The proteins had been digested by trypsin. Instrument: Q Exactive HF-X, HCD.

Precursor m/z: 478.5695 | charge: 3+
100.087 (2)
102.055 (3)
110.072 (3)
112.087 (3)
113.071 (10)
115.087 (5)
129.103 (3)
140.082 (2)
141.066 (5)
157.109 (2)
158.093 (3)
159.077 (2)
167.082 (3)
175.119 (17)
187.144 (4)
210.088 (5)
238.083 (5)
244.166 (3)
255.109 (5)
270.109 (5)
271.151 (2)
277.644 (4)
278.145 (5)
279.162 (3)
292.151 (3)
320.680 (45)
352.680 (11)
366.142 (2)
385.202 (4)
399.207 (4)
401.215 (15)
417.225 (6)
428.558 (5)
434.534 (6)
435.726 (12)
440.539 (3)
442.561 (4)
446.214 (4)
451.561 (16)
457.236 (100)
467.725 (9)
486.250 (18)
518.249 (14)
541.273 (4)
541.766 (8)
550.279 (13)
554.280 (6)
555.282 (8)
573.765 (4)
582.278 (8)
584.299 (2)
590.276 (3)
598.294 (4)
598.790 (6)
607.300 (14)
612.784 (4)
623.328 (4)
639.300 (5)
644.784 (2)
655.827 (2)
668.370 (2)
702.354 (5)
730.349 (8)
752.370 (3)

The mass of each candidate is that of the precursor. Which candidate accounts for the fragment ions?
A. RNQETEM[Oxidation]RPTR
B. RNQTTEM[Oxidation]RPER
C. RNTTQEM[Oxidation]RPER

B fits best.

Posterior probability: 99%
Interpreted peaks:
457.236,parent-CH4SO^3+
320.680,y5-CH4SO^2+
486.250,y8-CH4SO^2+
175.119,y1
401.215,y3
607.300,y10-CH4SO^2+
518.249,y8^2+
550.279,y9-CH4SO^2+
435.726,y7-CH4SO^2+
352.680,y5^2+
467.725,y7^2+
730.349,b6
582.278,y9^2+
702.354,a6
639.300,y10^2+
573.765,y9-NH3^2+
399.207,b3
292.151,b5-H2O^2+
279.162,y4^2+
112.087,Imm-R-NH3
158.093,y1-NH3
102.055,Imm-E
157.109,y1-H2O
271.151,b2